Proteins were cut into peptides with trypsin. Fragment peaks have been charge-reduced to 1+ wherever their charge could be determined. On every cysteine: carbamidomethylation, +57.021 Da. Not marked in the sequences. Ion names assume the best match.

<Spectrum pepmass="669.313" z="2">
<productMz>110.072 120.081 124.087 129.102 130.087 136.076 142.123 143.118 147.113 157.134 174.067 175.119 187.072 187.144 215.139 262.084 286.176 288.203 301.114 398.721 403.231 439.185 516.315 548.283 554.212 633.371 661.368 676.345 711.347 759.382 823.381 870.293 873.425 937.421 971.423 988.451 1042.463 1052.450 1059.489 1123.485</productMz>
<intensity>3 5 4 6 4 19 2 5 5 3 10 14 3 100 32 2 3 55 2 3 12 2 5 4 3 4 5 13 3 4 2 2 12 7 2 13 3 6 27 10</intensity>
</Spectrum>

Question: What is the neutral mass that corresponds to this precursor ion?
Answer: From (m/z − 1.00728) × 2 we get 1336.611 Da.

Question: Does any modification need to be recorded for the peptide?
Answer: Yes. Modification(s): oxidation on M6.

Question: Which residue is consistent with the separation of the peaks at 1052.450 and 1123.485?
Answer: They sit 71.035 apart, and that matches alanine (A) (residue mass 71.037).

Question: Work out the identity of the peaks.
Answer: y1 at 175.119 | y2 at 288.203 | y3 at 403.231 | y4 at 516.315 | y5 at 676.345 | y6 at 823.381 | y7 at 937.421 | y8 at 1052.450 | y9 at 1123.485 | b2 at 215.139 | b3 at 286.176 | y6-64 at 759.382 | y7-64 at 873.425 | y8-64 at 988.451 | y9-64 at 1059.489 | a2 at 187.144 | internal AD at 187.072 | internal NM(+15.99) at 262.084 | internal ADN at 301.114

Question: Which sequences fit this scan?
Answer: TLADNM(+15.99)CIDLR
Estimated confidence: 0.99
Alternative assignments: nothing close